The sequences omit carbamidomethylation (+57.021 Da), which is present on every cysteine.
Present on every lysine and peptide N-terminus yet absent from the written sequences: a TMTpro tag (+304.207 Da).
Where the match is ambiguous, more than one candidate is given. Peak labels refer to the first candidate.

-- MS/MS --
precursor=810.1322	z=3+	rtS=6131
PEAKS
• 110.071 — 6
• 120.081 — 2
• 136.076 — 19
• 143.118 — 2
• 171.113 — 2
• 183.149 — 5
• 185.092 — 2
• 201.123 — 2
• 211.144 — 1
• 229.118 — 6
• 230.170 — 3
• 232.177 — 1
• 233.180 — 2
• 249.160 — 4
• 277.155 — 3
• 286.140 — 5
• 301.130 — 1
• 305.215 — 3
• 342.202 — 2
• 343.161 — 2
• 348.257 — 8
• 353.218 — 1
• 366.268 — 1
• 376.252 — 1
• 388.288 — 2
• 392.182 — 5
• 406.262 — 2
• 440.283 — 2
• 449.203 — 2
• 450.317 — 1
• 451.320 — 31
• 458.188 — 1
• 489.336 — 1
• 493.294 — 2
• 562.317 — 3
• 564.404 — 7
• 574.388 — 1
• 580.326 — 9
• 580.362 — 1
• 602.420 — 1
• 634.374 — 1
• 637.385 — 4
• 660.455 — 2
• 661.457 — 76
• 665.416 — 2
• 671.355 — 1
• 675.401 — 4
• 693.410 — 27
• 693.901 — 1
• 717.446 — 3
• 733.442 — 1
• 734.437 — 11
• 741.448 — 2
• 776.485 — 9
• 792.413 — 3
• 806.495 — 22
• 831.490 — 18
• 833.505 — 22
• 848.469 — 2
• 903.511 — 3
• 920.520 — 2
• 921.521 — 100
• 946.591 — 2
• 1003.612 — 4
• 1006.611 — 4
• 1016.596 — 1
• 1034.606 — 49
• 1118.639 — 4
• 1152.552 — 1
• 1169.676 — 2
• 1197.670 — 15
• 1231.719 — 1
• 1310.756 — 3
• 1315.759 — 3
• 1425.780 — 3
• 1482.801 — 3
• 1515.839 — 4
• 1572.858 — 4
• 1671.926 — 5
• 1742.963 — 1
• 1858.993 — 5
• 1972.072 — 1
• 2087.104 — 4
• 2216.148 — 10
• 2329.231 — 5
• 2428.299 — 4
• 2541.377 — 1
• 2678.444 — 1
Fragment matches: 451.320 (y1), 564.404 (y2), 661.457 (y3), 776.485 (y4), 833.505 (y5), 946.591 (y6), 1003.612 (y7), 1118.639 (y8), 1231.719 (y9), 406.262 (b1), 493.294 (b2), 580.326 (b3), 693.410 (b4), 806.495 (b5), 921.521 (b6), 1034.606 (b7), 1197.670 (b8), 1310.756 (b9), 1425.780 (b10), 1482.801 (b11), 562.317 (b3-H2O), 675.401 (b4-H2O), 903.511 (b6-H2O), 1016.596 (b7-H2O), 665.416 (a4), 1006.611 (a7), 1169.676 (a8), 143.118 (internal GL-CO), 171.113 (internal GL), 183.149 (internal PI-CO), 201.123 (internal SL), 211.144 (internal PI), 229.118 (internal LD), 249.160 (internal IY-CO), 277.155 (internal IY), 286.140 (internal LDG), 342.202 (internal LLD), 343.161 (internal DGLG), 392.182 (internal DIY), 449.203 (internal YLDG), 136.076 (immonium Y), 305.215 (whole tag)
ID: TSSLLDIYLDGLGDPIK (confidence 99%)

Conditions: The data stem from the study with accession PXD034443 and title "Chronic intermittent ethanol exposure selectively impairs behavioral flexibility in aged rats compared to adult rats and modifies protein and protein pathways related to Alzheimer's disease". Organism: Rattus norvegicus. Sample details: material: hippocampus; time: aged (70 weeks old at start); tmt mix: ethanol gavage and water gavage rats; fraction: 8. Proteins were subjected to digestion with trypsin. Acquisition instrument: Q Exactive HF.